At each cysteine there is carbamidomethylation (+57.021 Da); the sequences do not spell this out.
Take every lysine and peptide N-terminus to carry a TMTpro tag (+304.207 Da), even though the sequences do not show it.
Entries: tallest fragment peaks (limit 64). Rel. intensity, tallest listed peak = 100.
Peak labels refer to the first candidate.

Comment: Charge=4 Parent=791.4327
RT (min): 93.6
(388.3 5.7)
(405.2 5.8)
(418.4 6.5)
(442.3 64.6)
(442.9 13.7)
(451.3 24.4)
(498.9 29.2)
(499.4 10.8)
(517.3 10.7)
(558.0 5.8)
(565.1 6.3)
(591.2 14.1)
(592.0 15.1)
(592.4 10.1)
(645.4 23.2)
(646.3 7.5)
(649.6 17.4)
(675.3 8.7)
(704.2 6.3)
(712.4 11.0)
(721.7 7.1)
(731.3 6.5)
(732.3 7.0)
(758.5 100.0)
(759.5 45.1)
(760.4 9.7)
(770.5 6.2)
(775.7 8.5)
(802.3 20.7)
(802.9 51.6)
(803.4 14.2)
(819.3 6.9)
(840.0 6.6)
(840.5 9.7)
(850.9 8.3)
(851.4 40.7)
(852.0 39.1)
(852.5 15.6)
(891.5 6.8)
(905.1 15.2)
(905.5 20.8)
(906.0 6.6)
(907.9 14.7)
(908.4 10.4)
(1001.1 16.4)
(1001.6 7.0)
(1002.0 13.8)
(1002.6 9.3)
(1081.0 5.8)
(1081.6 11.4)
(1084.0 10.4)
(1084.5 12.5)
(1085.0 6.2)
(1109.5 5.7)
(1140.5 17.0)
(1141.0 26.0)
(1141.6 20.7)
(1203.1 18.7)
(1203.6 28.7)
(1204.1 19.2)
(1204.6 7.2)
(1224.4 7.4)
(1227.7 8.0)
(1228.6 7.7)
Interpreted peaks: 451.3 is y1 +K | 442.3 is y2²⁺ +K | 498.9 is y3²⁺ +I | 592.0 is y4²⁺ +W | 649.6 is y5²⁺ +D | 851.4 is y8²⁺ +DCE | 907.9 is y9²⁺ +I | 1001.1 is y11²⁺ +GE | 1081.0 is y12²⁺ +C | 1203.1 is y14²⁺ +PF | 802.9 is y14³⁺ | 418.4 is b1 +I | 517.3 is b2 +V | 645.4 is b3 +Q | 758.5 is b4 +I | 1002.6 is b6 +PF | 675.3 is b9²⁺ +CGE | 731.3 is b10²⁺ +I | 1084.0 is b15²⁺ | 1141.0 is b16²⁺ +I | 646.3 is b3+i | 759.5 is b4+i
Proposed peptide: IVQIPFCGEIDCEDWIKK, almost certain, 99%
Backbone bonds with an ion: 13 of 17; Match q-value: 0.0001; Stretches of unproven order: P5-F6, G8-E9, D11-E13

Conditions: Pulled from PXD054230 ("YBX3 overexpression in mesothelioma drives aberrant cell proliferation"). This one is from Homo sapiens. OOPS (AGPC phase partition) interfaces and inputs solubilised in RapiGest, reduced, alkylated, trypsin digested, TMTpro labelled, high-pH reverse-phase fractionated; nano-LC C18 on Orbitrap Eclipse, DDA with TMT MS2/MS3. Conditions of this sample: material: cultured cells; mixed conditions: mesothelioma patient-derived cell lines 7T, 8T, 13T and healthy primary control cells. Enzymatic digestion was performed using trypsin. The experiment used CID for fragmentation. Fragment masses are of low resolution, good to about 0.5 m/z.